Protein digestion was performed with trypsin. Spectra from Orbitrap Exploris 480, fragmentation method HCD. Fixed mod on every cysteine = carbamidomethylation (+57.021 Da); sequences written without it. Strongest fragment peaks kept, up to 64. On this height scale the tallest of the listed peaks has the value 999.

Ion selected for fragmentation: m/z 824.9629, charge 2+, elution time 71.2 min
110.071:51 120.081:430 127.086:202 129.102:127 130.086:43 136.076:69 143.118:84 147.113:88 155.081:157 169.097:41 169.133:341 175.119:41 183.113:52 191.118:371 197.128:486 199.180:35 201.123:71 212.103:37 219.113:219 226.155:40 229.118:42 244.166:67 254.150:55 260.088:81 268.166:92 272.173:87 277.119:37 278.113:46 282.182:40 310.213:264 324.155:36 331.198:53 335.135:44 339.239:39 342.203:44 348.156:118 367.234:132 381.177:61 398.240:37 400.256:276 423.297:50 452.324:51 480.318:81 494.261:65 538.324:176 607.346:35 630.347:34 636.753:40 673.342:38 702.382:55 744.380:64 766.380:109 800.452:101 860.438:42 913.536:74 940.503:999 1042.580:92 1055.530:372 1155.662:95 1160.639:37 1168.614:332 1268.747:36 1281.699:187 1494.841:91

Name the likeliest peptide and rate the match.
GPPELLELGAIEVSPK [0.98]

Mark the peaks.
y1 at 147.113, y2 at 244.166, y3 at 331.198, y8 at 800.452, y9 at 913.536, y10 at 1042.580, y11 at 1155.662, y12 at 1268.747, y14 at 1494.841, b2 at 155.081, b4 at 381.177, b5 at 494.261, b6 at 607.346, y1-H2O at 129.102, y1-NH3 at 130.086, y2-H2O at 226.155, a2 at 127.086